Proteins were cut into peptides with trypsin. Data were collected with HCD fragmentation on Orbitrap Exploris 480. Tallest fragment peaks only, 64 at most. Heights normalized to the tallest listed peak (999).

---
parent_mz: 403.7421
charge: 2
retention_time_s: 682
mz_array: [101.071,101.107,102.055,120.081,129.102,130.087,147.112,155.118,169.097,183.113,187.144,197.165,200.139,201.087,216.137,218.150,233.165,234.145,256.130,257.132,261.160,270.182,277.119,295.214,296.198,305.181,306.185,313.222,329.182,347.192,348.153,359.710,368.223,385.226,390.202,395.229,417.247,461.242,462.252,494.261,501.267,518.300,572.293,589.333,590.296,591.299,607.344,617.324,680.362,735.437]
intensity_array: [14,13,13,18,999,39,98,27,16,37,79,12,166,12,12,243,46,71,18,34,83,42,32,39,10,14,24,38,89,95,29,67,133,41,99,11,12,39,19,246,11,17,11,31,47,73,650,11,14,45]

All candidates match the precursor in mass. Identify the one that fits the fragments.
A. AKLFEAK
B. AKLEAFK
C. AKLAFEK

AKLFEAK, labeled A. Ion types: b and y; matched: 10 for A, 7 for B and 7 for C.

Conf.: 99%
Peaks accounted for:
ion	m/z
imm(K)	101.107
imm(E)	102.055
imm(F)	120.081
y1-H2O	129.102
y1-NH3	130.087
y1	147.112
b2-NH3	183.113
b2	200.139
EA internal	201.087
y2	218.150
LF-CO internal	233.165
LF internal	261.160
FE internal	277.119
b3-H2O	295.214
b3-NH3	296.198
b3	313.222
y3-H2O	329.182
y3	347.192
FEA internal	348.153
y6-NH3++	359.710
y6++	368.223
LFE internal	390.202
prec-NH3++	395.229
LFEA internal	461.242
y4	494.261
KLFE internal	518.300
b5	589.333
y5	607.344
y6	735.437